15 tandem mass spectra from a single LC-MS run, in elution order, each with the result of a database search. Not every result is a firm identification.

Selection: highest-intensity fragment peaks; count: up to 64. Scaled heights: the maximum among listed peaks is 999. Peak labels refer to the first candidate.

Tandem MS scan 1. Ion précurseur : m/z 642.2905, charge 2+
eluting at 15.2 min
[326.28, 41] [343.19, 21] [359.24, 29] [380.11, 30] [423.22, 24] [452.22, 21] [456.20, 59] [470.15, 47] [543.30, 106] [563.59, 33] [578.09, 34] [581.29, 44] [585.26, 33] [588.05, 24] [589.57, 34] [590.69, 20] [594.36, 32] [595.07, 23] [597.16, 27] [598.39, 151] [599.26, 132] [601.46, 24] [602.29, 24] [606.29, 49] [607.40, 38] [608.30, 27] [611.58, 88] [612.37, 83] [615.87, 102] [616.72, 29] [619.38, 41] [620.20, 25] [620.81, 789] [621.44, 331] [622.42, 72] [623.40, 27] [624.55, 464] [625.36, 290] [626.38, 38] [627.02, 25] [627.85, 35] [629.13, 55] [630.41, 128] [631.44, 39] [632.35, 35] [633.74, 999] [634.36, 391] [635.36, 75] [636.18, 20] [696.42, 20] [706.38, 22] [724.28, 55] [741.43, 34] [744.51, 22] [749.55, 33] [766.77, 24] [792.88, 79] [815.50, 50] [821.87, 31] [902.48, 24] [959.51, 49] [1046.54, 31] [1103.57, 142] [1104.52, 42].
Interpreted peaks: 359.24 is y3, 543.30 is y5, 630.41 is y6, 631.44 is y6+i, 633.74 is precursor-H2O²⁺, 724.28 is b8-NH3, 815.50 is y8, 902.48 is y9, 959.51 is y10, 1046.54 is y11, 1103.57 is y12, 1104.52 is y12+i
Possible peptides:
1. [Carbamyl]-HGSGSGQSPSPSR (0.85)
Calculated monoisotopic mass: 1282.5650 Da
Mass error: +1.1 ppm
Share of listed intensity explained: 28%
Bond coverage: 8 of 12
Protein's organism: Homo sapiens
Neutral mass: 1282.566 Da

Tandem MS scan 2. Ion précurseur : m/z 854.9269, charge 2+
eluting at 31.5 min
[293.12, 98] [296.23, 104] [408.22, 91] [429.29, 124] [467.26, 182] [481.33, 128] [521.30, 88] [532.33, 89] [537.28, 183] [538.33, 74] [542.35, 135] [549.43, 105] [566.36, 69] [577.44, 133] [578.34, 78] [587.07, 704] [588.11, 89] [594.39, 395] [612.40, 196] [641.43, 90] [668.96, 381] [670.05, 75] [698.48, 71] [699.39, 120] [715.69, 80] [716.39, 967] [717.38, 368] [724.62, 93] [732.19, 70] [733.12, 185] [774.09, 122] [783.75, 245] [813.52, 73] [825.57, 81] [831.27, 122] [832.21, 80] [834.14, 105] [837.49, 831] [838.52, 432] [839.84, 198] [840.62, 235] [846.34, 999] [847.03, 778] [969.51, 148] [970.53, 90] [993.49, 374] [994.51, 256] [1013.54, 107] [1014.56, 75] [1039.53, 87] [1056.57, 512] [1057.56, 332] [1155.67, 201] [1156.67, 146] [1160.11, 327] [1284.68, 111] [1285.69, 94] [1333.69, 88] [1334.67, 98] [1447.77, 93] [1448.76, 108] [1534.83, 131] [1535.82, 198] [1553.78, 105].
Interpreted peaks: 408.22 is b3, 532.33 is y5, 537.28 is b4, 538.33 is b4+i, 587.07 is y11²⁺, 698.48 is y7-H2O, 699.39 is y7-NH3, 716.39 is y7, 717.38 is y7+i, 733.12 is y13²⁺, 837.49 is b7, 838.52 is b7+i, 846.34 is precursor-H2O²⁺, 969.51 is y9-NH3, 970.53 is y9-NH3+i, 993.49 is b8, 994.51 is b8+i, 1056.57 is y10-NH3, 1057.56 is y10-NH3+i, 1155.67 is y11-NH3, 1156.67 is y11-NH3+i, 1284.68 is y12-NH3, 1285.69 is y12-NH3+i, 1333.69 is b12, 1447.77 is y13-NH3, 1534.83 is b14
Possible peptides:
1. MIYEVSNRPSGVSNR (0.99)
Calculated monoisotopic mass: 1707.8363 Da
Mass error: +1.8 ppm
Share of listed intensity explained: 57%
Bond coverage: 8 of 14
Protein's organism: Homo sapiens
Neutral mass: 1707.839 Da

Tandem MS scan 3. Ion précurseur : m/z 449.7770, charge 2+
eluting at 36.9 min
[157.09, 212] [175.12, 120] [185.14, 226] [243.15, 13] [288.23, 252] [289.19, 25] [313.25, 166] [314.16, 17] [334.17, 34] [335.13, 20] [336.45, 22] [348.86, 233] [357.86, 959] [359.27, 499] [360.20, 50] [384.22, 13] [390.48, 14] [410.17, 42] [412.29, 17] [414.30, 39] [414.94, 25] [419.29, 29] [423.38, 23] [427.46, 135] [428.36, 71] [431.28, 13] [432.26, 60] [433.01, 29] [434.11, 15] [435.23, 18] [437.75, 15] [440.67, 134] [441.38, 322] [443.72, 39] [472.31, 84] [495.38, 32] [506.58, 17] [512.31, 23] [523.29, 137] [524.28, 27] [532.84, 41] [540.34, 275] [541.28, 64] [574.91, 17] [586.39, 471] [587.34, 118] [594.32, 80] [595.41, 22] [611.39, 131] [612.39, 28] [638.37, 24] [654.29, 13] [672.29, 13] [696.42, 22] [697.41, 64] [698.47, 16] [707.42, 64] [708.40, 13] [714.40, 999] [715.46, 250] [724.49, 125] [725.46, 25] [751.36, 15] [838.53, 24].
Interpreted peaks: 157.09 is y1-H2O or a2, 175.12 is y1, 185.14 is b2, 288.23 is y2, 313.25 is b3, 357.86 is y6²⁺, 359.27 is y3, 360.20 is y3+i, 410.17 is b4-NH3, 414.30 is y7²⁺, 440.67 is precursor-H2O²⁺, 472.31 is y4, 512.31 is a5, 523.29 is b5-NH3, 524.28 is b5-NH3+i, 540.34 is b5, 541.28 is b5+i, 586.39 is y5, 587.34 is y5+i, 594.32 is b6-NH3, 595.41 is b6-NH3+i, 611.39 is b6, 612.39 is b6+i, 697.41 is y6-NH3, 698.47 is y6-NH3+i, 707.42 is b7-NH3, 708.40 is b7-NH3+i, 714.40 is y6, 715.46 is y6+i, 724.49 is b7, 725.46 is b7+i
Possible peptides:
1. AIQNLALR (0.99)
Calculated monoisotopic mass: 897.5396 Da
Mass error: -0.2 ppm
Share of listed intensity explained: 80%
Bond coverage: 7 of 7
Protein's organism: Homo sapiens
Neutral mass: 897.539 Da

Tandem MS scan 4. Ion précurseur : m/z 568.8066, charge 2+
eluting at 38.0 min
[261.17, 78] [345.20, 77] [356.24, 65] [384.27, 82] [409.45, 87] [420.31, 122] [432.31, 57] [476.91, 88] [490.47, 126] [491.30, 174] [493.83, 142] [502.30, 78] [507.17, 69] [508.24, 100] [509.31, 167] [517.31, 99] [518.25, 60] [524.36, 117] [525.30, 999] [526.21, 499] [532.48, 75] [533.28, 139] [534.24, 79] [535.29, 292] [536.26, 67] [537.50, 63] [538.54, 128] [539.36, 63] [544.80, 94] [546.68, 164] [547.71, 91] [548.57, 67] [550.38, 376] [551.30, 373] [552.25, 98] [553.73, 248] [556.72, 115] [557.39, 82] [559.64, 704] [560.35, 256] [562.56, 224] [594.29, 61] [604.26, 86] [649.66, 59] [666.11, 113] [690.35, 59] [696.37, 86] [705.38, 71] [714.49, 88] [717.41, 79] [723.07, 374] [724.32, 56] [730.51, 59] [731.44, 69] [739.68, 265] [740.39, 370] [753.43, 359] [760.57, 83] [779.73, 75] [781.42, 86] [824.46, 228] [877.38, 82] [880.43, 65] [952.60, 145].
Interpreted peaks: 356.24 is a5, 384.27 is b5, 420.31 is y4, 476.91 is y10²⁺, 533.28 is y5, 559.64 is precursor-H2O²⁺, 604.26 is b7, 696.37 is y6, 717.41 is b8, 753.43 is y7, 824.46 is y8, 952.60 is y10
Possible peptides:
1. LAGAAGYISSAR (0.99)
Calculated monoisotopic mass: 1135.5986 Da
Mass error: +0.1 ppm
Share of listed intensity explained: 22%
Bond coverage: 6 of 11
Protein's organism: Homo sapiens
Neutral mass: 1135.599 Da

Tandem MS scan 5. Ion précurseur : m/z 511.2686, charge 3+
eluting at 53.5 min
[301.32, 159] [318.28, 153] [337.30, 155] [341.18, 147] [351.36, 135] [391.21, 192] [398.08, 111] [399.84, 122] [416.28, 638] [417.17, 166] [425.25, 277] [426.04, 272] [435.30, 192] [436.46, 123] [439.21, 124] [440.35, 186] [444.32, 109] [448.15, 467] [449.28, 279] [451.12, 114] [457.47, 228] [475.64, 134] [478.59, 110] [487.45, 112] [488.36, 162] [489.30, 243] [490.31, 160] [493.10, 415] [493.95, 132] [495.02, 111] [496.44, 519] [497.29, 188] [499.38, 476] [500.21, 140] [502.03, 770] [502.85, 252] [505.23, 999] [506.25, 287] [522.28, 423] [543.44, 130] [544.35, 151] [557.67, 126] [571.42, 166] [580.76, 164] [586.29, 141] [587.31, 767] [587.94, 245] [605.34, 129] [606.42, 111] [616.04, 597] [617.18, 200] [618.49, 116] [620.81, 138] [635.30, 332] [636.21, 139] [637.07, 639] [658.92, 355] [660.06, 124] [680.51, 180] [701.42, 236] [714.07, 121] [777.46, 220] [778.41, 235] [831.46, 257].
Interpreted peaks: 341.18 is b4-H2O, 351.36 is b7²⁺, 391.21 is y3, 399.84 is b8²⁺, 416.28 is y7²⁺, 522.28 is y4, 571.42 is b11²⁺, 587.31 is y10²⁺, 635.30 is y5, 636.21 is y5+i, 637.07 is y11²⁺, 680.51 is y12²⁺, 701.42 is b7, 831.46 is y7
Possible peptides:
1. N[Deamidated]GSVSRVPVLMESR (0.95)
Calculated monoisotopic mass: 1530.7824 Da
Mass error: +1.0 ppm
Share of listed intensity explained: 27%
Bond coverage: 8 of 13
Protein's organism: Homo sapiens
Neutral mass: 1530.784 Da

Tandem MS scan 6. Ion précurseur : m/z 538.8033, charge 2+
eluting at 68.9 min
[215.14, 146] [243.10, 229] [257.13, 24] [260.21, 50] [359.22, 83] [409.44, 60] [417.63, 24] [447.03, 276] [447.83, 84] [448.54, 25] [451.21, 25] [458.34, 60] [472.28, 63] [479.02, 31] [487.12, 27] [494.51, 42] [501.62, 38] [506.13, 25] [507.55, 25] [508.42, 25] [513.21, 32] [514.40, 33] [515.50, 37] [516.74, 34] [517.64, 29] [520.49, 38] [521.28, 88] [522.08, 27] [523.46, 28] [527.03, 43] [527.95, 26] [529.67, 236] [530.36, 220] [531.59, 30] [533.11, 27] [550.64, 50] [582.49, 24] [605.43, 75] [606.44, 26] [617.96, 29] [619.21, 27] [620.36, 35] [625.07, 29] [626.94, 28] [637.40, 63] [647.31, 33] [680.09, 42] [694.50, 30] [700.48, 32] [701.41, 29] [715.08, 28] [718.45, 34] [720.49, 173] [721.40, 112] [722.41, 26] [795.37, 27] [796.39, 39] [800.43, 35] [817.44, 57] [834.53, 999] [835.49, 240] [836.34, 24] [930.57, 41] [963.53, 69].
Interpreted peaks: 215.14 is a2, 243.10 is b2, 260.21 is y2, 359.22 is y3, 458.34 is y4, 472.28 is b4, 529.67 is precursor-H2O²⁺, 605.43 is y5, 606.44 is y5+i, 619.21 is b5, 718.45 is b6, 720.49 is y6, 800.43 is b7-NH3, 834.53 is y7, 835.49 is y7+i, 930.57 is b8, 963.53 is y8
Possible peptides:
1. LENDFVVLK (0.99)
Calculated monoisotopic mass: 1075.5914 Da
Mass error: +0.6 ppm
Share of listed intensity explained: 54%
Bond coverage: 8 of 8
Protein's organism: Homo sapiens
Neutral mass: 1075.592 Da

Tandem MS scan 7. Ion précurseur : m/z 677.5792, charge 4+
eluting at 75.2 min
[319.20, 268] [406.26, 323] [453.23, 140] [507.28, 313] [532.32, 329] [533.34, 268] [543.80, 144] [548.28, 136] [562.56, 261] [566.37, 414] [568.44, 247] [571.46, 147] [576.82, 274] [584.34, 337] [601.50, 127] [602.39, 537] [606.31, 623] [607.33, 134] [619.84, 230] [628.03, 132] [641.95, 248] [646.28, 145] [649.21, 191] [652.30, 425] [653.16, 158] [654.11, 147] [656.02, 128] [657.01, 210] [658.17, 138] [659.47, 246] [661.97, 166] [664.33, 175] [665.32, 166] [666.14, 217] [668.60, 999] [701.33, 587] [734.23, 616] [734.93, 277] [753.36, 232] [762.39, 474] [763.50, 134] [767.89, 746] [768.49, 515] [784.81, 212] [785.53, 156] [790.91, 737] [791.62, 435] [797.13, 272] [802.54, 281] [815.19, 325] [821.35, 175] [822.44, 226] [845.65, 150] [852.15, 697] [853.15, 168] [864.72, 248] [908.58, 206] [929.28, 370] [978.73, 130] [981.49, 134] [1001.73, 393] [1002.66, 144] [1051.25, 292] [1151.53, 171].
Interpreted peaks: 319.20 is y3, 406.26 is y4, 507.28 is y5, 568.44 is b17³⁺, 606.31 is y6, 607.33 is y6+i, 649.21 is b19³⁺, 701.33 is b21³⁺, 734.23 is b22³⁺, 762.39 is y8, 763.50 is y8+i, 767.89 is b23³⁺, 802.54 is b16²⁺, 852.15 is b17²⁺, 908.58 is b18²⁺, 1001.73 is b20²⁺, 1051.25 is b21²⁺, 1151.53 is b23²⁺
Possible peptides:
1. RDSC[Carbamidomethyl]KGDSGGPLVC[Carbamidomethyl]GGVLEGVVTSGSR with an M+1 precursor (0.90)
Calculated monoisotopic mass: 2705.2861 Da
Share of listed intensity explained: 36%
Bond coverage: 9 of 26
Protein's organism: Homo sapiens
Neutral mass: 2706.288 Da (M+1 peak)

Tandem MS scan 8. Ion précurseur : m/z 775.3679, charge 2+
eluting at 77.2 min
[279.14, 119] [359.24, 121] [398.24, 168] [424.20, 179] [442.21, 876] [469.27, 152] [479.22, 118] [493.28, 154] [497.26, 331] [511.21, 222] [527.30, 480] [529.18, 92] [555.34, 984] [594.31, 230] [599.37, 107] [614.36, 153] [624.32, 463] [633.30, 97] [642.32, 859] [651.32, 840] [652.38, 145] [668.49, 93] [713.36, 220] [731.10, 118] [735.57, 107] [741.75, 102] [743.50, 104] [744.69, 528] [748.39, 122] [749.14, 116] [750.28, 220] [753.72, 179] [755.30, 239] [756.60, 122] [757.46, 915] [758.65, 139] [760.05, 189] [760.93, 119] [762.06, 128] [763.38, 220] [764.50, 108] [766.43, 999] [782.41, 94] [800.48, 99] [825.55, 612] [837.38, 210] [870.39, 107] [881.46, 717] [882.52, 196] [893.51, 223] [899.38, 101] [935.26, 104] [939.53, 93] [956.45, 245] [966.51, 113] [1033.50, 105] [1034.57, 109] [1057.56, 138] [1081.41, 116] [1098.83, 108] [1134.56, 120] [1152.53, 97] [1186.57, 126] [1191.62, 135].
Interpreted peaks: 398.24 is b4, 469.27 is b5, 493.28 is y4, 594.31 is y5, 633.30 is y6-H2O, 651.32 is y6, 652.38 is y6+i, 713.36 is b7, 750.28 is y7, 766.43 is precursor-H2O²⁺, 782.41 is b8-H2O, 800.48 is b8, 837.38 is y8, 881.46 is b9-H2O, 882.52 is b9-H2O+i, 899.38 is b9, 956.45 is b10, 966.51 is y9, 1057.56 is b11, 1081.41 is y10, 1152.53 is y11, 1186.57 is b12-H2O
Possible peptides:
1. [Carbamyl]-GILAADESVGTM[Oxidation]GNR (0.90)
Calculated monoisotopic mass: 1548.7202 Da
Mass error: +0.7 ppm
Share of listed intensity explained: 34%
Bond coverage: 8 of 14
Protein's organism: Homo sapiens
Neutral mass: 1548.721 Da

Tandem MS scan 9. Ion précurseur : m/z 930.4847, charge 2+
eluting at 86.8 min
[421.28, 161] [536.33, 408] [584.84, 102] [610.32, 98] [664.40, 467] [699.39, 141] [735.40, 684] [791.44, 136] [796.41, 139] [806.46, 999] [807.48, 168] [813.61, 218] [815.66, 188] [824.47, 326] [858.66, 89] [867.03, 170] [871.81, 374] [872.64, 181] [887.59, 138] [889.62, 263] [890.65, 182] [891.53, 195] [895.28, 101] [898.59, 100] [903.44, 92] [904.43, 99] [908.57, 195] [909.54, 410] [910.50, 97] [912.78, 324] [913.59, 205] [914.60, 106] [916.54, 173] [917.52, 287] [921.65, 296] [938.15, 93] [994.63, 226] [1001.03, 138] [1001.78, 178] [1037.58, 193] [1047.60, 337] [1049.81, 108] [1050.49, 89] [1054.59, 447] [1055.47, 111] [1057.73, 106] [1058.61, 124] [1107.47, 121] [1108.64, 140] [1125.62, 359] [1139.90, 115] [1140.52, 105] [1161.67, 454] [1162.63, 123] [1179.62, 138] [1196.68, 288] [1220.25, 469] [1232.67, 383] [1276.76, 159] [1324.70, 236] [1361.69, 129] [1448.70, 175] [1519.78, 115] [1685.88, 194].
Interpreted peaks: 421.28 is y3, 536.33 is y4, 610.32 is b6-H2O, 664.40 is y5, 699.39 is b7, 735.40 is y6, 796.41 is b8-NH3, 806.46 is y7, 807.48 is y7+i, 824.47 is y15²⁺, 898.59 is a9, 908.57 is b9-H2O, 909.54 is b9-NH3, 910.50 is b9-NH3+i, 916.54 is y8-H2O, 917.52 is y8-NH3, 921.65 is precursor-H2O²⁺, 1037.58 is b10-NH3, 1047.60 is y9, 1054.59 is b10, 1055.47 is b10+i, 1108.64 is b11-NH3, 1125.62 is b11, 1161.67 is y10, 1162.63 is y10+i, 1179.62 is b12-NH3, 1196.68 is b12, 1232.67 is y11, 1324.70 is b13, 1361.69 is y12, 1448.70 is y13, 1519.78 is y14, 1685.88 is b16
Possible peptides:
1. LVQASEANLQAAQDFVR (0.99)
Calculated monoisotopic mass: 1858.9537 Da
Mass error: +0.6 ppm
Share of listed intensity explained: 63%
Bond coverage: 13 of 16
Protein's organism: Homo sapiens
Neutral mass: 1858.955 Da

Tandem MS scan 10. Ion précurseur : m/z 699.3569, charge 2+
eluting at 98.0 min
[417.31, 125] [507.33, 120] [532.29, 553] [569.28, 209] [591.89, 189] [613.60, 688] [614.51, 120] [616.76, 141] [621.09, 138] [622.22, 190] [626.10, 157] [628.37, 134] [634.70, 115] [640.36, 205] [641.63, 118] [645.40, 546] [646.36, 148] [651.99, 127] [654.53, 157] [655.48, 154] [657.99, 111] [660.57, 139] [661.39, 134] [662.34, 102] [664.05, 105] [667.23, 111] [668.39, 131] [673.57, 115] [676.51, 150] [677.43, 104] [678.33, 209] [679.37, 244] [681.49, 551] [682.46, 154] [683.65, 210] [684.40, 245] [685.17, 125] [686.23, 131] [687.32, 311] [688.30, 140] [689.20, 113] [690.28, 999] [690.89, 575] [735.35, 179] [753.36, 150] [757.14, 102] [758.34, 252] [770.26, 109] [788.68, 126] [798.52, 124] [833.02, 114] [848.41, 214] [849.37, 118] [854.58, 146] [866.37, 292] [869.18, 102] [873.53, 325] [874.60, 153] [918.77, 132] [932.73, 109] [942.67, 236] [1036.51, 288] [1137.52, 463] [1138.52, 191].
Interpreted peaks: 417.31 is y3, 507.33 is b4-H2O, 532.29 is y4, 622.22 is b5-H2O, 640.36 is b5, 645.40 is y5, 646.36 is y5+i, 690.28 is precursor-H2O²⁺, 735.35 is b6-H2O, 753.36 is b6, 758.34 is y6, 848.41 is b7-H2O, 849.37 is b7-H2O+i, 866.37 is b7, 873.53 is y7, 874.60 is y7+i, 1036.51 is y8, 1137.52 is y9, 1138.52 is y9+i
Possible peptides:
1. FLTYDILDQNR (0.99)
Calculated monoisotopic mass: 1396.6987 Da
Mass error: +0.4 ppm
Share of listed intensity explained: 41%
Bond coverage: 7 of 10
Protein's organism: Homo sapiens
Neutral mass: 1396.699 Da

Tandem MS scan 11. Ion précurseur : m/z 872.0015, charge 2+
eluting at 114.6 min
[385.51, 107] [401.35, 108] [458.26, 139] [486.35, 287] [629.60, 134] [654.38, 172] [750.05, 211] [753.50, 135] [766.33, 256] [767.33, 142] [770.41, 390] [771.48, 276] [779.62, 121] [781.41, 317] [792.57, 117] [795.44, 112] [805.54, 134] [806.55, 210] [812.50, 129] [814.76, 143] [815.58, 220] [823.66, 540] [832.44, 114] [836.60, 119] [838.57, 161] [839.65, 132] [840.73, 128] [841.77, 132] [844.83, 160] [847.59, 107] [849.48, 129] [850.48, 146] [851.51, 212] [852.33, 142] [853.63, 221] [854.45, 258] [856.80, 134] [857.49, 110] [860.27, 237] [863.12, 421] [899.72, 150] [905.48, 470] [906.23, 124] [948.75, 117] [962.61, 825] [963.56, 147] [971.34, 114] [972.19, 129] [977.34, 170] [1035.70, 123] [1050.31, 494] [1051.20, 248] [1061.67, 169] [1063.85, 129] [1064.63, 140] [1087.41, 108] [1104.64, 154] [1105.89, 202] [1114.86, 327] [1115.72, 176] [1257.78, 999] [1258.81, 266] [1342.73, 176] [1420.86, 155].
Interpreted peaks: 401.35 is y3, 458.26 is a4, 486.35 is b4, 629.60 is y11²⁺ or y5, 654.38 is a6, 781.41 is b7, 823.66 is y14²⁺, 850.48 is a8, 863.12 is precursor-H2O²⁺, 962.61 is y8, 963.56 is y8+i, 1061.67 is y9, 1257.78 is y11, 1258.81 is y11+i, 1342.73 is b12, 1420.86 is y12
Possible peptides:
1. PPQYPVVPVHLDRII (0.99)
Calculated monoisotopic mass: 1741.9879 Da
Mass error: +0.3 ppm
Share of listed intensity explained: 37%
Bond coverage: 6 of 14
Protein's organism: Homo sapiens
Neutral mass: 1741.988 Da

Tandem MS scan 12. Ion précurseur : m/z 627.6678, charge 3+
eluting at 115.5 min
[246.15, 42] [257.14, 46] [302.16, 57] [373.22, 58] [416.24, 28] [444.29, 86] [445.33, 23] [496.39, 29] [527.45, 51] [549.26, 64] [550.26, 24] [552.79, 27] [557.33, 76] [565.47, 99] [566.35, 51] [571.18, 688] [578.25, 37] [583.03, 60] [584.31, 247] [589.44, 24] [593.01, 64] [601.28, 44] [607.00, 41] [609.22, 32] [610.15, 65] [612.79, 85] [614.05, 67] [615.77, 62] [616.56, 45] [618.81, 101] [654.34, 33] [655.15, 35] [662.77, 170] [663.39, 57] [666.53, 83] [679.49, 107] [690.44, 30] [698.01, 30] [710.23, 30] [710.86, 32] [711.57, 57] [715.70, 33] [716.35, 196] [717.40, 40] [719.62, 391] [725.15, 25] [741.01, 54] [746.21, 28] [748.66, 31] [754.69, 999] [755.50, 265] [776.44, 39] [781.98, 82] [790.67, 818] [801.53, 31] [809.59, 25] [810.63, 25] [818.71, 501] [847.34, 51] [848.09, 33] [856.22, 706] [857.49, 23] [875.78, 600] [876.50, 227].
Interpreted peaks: 246.15 is y2, 302.16 is b3, 373.22 is b4, 444.29 is b5, 445.33 is b5+i, 557.33 is b6, 571.18 is y15³⁺, 584.31 is b16³⁺, 662.77 is y11²⁺ or b12²⁺, 719.62 is y12²⁺, 754.69 is b14²⁺, 790.67 is y14²⁺, 818.71 is b15²⁺, 856.22 is y15²⁺, 875.78 is b16²⁺
Possible peptides:
1. GLMAALC[Carbamidomethyl]PHKFPAIQNL (0.99)
Calculated monoisotopic mass: 1879.9801 Da
Mass error: +0.8 ppm
Share of listed intensity explained: 66%
Bond coverage: 8 of 16
Protein's organism: Homo sapiens
Neutral mass: 1879.982 Da

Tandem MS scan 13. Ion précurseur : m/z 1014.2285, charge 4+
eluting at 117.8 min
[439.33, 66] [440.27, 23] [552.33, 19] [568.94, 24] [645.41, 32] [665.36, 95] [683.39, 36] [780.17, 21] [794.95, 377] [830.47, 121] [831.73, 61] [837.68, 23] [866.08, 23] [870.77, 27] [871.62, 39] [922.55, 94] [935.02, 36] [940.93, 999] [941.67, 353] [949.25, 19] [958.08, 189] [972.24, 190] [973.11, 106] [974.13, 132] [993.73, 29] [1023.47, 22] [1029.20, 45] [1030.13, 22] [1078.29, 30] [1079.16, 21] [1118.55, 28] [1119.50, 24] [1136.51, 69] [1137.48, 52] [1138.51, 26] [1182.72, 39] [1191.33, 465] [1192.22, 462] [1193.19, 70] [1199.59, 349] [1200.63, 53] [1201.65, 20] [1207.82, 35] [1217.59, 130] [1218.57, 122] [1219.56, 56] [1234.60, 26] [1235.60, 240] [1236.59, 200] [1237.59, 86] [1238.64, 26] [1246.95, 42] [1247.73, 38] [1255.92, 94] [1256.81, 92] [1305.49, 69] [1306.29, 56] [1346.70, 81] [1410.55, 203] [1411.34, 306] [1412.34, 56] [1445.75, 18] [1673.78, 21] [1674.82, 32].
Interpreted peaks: 866.08 is y14²⁺, 940.93 is y24³⁺, 941.67 is b17-H2O²⁺, 972.24 is y16²⁺, 1023.47 is b9, 1078.29 is y18²⁺, 1118.55 is b10-H2O, 1136.51 is b10, 1137.48 is b10+i, 1191.33 is b22²⁺ or y20²⁺, 1217.59 is b11-H2O, 1235.60 is b11, 1236.59 is b11+i, 1255.92 is y21²⁺, 1410.55 is y24²⁺, 1445.75 is b13
Possible peptides:
1. YASIC[Carbamidomethyl]QQN[Deamidated]GLVPIVEPEVIPDGDHDLEHC[Carbamidomethyl]QYVTEK (0.75)
2. YASIC[Carbamidomethyl]Q[Deamidated]QNGLVPIVEPEVIPDGDHDLEHC[Carbamidomethyl]QYVTEK (0.05)
3. YASIC[Carbamidomethyl]QQ[Deamidated]NGLVPIVEPEVIPDGDHDLEHC[Carbamidomethyl]QYVTEK (0.05)
Protein's organism: Homo sapiens
Neutral mass: 4052.885 Da

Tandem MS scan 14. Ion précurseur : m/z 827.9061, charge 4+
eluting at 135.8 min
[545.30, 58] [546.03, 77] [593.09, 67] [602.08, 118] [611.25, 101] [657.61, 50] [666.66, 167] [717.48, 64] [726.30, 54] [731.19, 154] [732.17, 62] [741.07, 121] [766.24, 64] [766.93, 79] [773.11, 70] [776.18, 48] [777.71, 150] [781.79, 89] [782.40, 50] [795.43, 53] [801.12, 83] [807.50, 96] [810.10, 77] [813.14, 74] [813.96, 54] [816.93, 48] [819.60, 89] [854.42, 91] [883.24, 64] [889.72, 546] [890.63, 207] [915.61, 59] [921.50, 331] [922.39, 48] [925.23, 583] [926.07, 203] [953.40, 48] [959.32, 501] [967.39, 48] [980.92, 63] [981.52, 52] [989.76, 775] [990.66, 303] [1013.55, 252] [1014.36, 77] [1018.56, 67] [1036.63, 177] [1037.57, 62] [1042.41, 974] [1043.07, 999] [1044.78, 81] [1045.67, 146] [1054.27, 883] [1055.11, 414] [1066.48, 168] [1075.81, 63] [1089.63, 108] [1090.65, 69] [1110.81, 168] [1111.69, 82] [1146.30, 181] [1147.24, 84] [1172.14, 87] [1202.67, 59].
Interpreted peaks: 602.08 is b11²⁺, 611.25 is y4, 666.66 is b12²⁺, 726.30 is y5, 731.19 is b13²⁺, 741.07 is y18³⁺, 781.79 is b21³⁺, 854.42 is y6, 889.72 is y14²⁺, 921.50 is y23³⁺, 925.23 is y15²⁺, 967.39 is y7, 989.76 is y16²⁺, 1013.55 is y25³⁺, 1018.56 is b9, 1042.41 is y26³⁺, 1054.27 is y17²⁺, 1089.63 is b10, 1090.65 is b10+i, 1110.81 is y18²⁺, 1146.30 is y19²⁺, 1202.67 is b11
Possible peptides:
1. LASYLDKVQALEEANNDLEN[Ammonia-loss]KIQDWYDK (0.25)
2. LASYLDKVQALEEAN[Ammonia-loss]NDLENKIQDWYDK (0.20)
3. LASYLDKVQALEEANN[Ammonia-loss]DLENKIQDWYDK (0.20)
Neutral mass: 3307.595 Da

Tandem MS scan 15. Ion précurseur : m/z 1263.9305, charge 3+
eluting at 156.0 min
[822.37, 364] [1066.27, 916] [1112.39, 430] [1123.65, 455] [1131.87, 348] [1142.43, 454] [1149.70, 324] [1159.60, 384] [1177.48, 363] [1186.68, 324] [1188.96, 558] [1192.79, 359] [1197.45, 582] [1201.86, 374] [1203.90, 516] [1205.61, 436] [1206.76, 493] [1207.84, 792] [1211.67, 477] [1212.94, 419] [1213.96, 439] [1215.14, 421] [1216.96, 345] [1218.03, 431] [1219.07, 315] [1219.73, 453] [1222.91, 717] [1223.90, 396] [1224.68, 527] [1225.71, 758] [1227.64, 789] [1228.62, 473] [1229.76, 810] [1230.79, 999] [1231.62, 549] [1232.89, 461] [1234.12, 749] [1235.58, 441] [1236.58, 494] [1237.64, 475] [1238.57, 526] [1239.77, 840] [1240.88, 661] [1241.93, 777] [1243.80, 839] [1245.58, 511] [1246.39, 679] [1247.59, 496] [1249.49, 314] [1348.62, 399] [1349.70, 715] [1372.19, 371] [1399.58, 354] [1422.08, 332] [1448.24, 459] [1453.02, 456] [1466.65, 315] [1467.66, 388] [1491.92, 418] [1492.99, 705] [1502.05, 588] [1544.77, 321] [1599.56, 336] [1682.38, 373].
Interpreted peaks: -
Possible peptides: unknown
Neutral mass: 3788.770 Da

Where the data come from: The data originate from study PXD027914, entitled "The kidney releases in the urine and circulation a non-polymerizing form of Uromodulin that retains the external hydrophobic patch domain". Derived from Homo sapiens. The proteins were cleaved with trypsin. Fragmentation method: CID. Fragment masses are of low resolution, good to about 0.5 m/z.